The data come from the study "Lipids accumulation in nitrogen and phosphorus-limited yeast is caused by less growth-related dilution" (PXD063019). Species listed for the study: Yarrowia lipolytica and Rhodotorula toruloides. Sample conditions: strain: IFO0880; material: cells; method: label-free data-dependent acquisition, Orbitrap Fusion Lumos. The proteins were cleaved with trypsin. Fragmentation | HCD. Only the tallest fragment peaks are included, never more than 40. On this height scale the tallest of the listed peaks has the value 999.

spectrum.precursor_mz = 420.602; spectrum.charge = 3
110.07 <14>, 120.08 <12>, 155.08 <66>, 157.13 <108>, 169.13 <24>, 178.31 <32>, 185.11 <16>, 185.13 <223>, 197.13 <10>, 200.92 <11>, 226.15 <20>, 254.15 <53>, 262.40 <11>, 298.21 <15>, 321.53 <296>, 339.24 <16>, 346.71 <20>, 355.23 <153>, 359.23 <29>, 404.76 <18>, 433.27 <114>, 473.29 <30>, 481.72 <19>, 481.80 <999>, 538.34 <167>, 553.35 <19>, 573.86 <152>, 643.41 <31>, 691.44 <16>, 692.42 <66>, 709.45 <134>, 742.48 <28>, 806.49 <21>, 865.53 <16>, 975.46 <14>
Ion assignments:
- int. PG, 155.08
- a2, 157.13
- int. VP-28, 169.13
- b2, 185.13
- int. VP, 197.13
- int. PGV, 254.15
- b3, 298.21
- y9(3+), 321.53
- y6-17(2+), 346.71
- y6(2+), 355.23
- y10(3+), 359.23
- y7(2+), 404.76
- y8(2+), 433.27
- y9-17(2+), 473.29
- y9(2+), 481.80
- y10(2+), 538.34
- y11(2+), 573.86
- y6-17, 692.42
- y6, 709.45
- y8, 865.53
Match: IALPGVPALRPR (firm, 99%)
PTMs: none; Molecular formula: C58H102N18O13; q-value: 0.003; From protein: 60S ribosomal protein l34 (FGENESH: predicted gene_1.465, A0A061AUV7); Protein's organism: Rhodotorula toruloides; Residues the ladder does not order: P7-R12